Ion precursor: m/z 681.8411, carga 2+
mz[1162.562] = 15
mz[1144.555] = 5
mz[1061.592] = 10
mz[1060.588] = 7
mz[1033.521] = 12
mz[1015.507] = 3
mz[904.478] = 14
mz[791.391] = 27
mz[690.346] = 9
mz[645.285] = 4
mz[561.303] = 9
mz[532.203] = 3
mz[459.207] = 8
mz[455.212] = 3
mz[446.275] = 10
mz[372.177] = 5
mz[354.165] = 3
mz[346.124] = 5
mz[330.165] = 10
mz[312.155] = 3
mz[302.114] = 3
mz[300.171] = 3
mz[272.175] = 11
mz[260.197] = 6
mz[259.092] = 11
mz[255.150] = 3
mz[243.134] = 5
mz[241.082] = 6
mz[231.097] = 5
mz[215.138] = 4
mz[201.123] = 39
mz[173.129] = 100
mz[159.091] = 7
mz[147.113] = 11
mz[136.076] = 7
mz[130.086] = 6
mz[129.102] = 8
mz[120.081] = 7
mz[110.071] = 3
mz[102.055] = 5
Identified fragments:
147.113,y1 +K
260.197,y2 +L
446.275,y3 +W
561.303,y4 +D
690.346,y5 +E
791.391,y6 +T
904.478,y7 +L
1033.521,y8 +E
1162.562,y9 +E
201.123,b2 +SL
330.165,b3 +E
459.207,b4 +E
129.102,y1-H2O
130.086,y1-NH3
1015.507,y8-H2O
1144.555,y9-H2O
312.155,b3-H2O
173.129,a2
215.138,internal-LT
231.097,internal-TE
241.082,internal-EE-H2O
243.134,internal-LE
259.092,internal-EE
272.175,internal-WL-CO
300.171,internal-WL
302.114,internal-DW
346.124,internal-TED
354.165,internal-LEE-H2O
372.177,internal-LEE
532.203,internal-TEDW
102.055,imm. E
159.091,imm. W
Shortlist:
1. SLEELTEDWLK | 0.99
Calculated monoisotopic mass: 1361.6715 Da | Cleavages seen: 9 of 10 | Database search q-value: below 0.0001 | Protein: ADF-H domain-containing protein (NEMVEDRAFT_v1g174161, A7STG9) | Residues: 125-135 | Stretches of unproven order: S1-L2

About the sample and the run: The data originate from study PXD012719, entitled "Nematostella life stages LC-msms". The sample analysed here came from Nematostella vectensis. Protease for the digest: trypsin. Instrument: Q Exactive (fragmentation by HCD).